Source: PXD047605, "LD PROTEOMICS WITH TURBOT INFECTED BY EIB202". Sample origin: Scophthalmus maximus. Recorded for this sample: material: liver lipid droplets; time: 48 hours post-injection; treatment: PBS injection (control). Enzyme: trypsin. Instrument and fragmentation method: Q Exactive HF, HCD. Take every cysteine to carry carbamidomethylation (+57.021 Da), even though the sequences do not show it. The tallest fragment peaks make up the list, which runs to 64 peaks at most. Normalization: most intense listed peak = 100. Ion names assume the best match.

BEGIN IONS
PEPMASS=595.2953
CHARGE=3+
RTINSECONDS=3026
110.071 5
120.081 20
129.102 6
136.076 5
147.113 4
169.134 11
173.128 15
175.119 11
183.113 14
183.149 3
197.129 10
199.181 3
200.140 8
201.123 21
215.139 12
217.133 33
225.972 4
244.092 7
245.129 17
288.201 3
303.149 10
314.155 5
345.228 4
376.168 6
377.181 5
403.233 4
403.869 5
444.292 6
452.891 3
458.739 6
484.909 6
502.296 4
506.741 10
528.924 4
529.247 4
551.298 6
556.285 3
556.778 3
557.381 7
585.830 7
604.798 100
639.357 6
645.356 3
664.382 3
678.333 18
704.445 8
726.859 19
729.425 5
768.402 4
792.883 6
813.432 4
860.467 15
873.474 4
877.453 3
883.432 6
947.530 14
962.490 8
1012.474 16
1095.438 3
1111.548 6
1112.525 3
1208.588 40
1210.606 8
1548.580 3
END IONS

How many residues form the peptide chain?
The peptide has 15 residues.

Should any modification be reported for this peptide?
The answer is no.

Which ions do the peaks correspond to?
175.119 = y1 +R, 403.233 = y3 +LD, 502.296 = y4 +V, 639.357 = y5 +H, 768.402 = y6 +E, 883.432 = y7 +D, 1012.474 = y8 +E, 506.741 = y8²⁺, 1111.548 = y9 +V, 1208.588 = y10 +P, 604.798 = y10²⁺, 678.333 = y11²⁺ +F, 726.859 = y12²⁺ +P, 484.909 = y12³⁺, 201.123 = b2 +VT, 183.113 = b2-H2O, 314.155 = b3-H2O, 173.128 = a2, 169.134 = int. PV-CO, 197.129 = int. PV, 217.133 = int. PF-CO, 245.129 = int. PF, 376.168 = int. MPF, 110.071 = H immonium, 120.081 = F immonium

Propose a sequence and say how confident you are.
VTMPFPVEDEHVLDR
P(correct): 0.99